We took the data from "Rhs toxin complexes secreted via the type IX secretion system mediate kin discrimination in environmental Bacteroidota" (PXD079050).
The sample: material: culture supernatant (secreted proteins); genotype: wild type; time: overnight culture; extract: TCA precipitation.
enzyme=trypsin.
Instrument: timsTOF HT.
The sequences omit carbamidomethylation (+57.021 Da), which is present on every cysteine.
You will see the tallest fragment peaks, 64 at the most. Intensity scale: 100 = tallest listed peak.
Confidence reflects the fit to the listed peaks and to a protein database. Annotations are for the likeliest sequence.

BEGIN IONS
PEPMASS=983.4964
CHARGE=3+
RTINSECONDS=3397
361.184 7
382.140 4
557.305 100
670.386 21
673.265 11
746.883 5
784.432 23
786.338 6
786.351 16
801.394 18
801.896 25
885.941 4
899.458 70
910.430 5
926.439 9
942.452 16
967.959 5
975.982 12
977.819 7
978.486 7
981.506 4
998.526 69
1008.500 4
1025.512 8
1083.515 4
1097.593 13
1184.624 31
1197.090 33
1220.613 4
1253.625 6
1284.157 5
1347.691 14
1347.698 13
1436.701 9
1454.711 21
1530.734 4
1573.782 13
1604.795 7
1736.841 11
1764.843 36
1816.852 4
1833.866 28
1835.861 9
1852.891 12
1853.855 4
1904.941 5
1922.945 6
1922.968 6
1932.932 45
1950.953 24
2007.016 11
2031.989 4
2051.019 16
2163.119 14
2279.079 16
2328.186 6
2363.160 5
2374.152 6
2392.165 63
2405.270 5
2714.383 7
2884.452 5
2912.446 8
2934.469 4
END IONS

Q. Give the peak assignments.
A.
557.31  y5
899.46  y8
998.53  y9
2392.17  b20
1932.93  b16-H2O
1764.84  b14
1184.62  y11
1833.87  b15-H2O
801.90  b13++ 13C
1950.95  b16
784.43  y7
1454.71  b12
670.39  y6
801.39  b13++
2279.08  b19
942.45  b7
786.35  b6
2163.12  y19
1347.69  y12
1097.59  y10
975.98  b16++
2007.02  y18
1736.84  a14
673.27  b5
1436.70  b12-H2O
926.44  b15++
1025.51  b17++
361.18  y3
977.82  precursor-NH3+++
2714.38  y23
2374.15  b20-H2O
1253.63  b10
1922.95  a16
1284.16  y22++
2031.99  b17-H2O
382.14  b3
981.51  y9-NH3

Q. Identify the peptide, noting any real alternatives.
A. AYM(+15.99)YQIRPTISNFYSVVDNLPVGER
Probability correct: 99%

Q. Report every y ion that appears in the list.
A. y3, y5, y6, y7, y8, y9, y10, y11, y12, y18, y19, y22 and y23.